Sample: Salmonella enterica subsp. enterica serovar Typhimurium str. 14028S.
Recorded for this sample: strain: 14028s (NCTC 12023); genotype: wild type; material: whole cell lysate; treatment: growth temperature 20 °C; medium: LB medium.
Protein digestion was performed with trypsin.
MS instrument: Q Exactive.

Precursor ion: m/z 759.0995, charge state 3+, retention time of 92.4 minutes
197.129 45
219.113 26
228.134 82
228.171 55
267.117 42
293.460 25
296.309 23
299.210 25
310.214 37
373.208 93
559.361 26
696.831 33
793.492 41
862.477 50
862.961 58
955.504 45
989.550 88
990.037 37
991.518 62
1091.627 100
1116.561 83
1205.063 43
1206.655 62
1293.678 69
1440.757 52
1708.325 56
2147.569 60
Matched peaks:
y(6) 559.361
y(12) 1091.627
y(13) 1206.655
y(14) 1293.678
y(15) 1440.757
b(2) 228.171
b(3) 299.210
internal PVI 310.214
Potential peptides:
1. VKAPVIVQFSN(deam)GGASFIAGKGVK | 90%
Mods: deamidation on N11 | Theoretical neutral mass: 2274.2736 Da | Mass error: +1.3 ppm | Intensity explained: 30% | Cleavages seen: 7 of 22